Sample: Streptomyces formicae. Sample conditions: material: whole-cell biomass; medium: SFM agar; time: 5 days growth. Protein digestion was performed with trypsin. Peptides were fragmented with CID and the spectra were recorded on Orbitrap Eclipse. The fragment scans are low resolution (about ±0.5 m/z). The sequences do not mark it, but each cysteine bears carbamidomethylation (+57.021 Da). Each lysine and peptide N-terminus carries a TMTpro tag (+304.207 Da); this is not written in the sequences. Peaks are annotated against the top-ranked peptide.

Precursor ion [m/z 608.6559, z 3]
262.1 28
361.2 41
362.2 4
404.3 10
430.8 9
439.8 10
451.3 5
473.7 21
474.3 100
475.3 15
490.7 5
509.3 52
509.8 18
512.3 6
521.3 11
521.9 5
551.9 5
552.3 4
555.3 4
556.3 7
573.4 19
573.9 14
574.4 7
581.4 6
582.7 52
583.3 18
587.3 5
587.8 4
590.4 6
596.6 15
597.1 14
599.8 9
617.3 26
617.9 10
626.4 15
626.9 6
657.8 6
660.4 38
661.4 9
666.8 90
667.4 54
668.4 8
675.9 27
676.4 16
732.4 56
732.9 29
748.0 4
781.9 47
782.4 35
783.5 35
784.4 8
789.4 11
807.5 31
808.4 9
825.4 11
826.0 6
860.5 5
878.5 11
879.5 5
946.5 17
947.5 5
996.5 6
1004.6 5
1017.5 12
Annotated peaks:
m/z 262.1: y2 +SR
m/z 361.2: y3 +V
m/z 474.3: y4 +I
m/z 573.4: y5 +V
m/z 660.4: y6 +S
m/z 807.5: y7 +M(ox)
m/z 404.3: y7++
m/z 878.5: y8 +A
m/z 439.8: y8++
m/z 521.3: y9++ +Y
m/z 946.5: b5
m/z 1017.5: b6 +A
m/z 509.3: b6++
m/z 582.7: b7++ +M(ox)
m/z 675.9: b9++ +SV
m/z 732.4: b10++ +I
m/z 781.9: b11++ +V
m/z 825.4: b12++ +S
m/z 556.3: y5-NH3
m/z 789.4: y7-H2O
m/z 860.5: y8-H2O
m/z 430.8: y8-H2O++
m/z 512.3: y9-H2O++
m/z 573.9: b7-H2O++
m/z 617.3: b8-H2O++
m/z 666.8: b9-H2O++
m/z 626.4: b8++ or y11-H2O++
m/z 362.2: y3 iso1
m/z 475.3: y4 iso1
m/z 661.4: y6 iso1
m/z 808.4: y7 iso1
m/z 879.5: y8 iso1
m/z 947.5: b5 iso1
Best candidate: SYLDYAM(ox)SVIVSR
Confidence in the match: 99%
Mods: oxidation on M7; Precursor mass error: -0.1 ppm; Explained intensity: 68%; Bonds covered: 9 of 12; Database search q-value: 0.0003; Protein: DNA gyrase subunit A (gyrA, A0ABY3WC00); Residues: 33-45; Organism: Streptomyces formicae; Order not shown by the fragments: S1-D4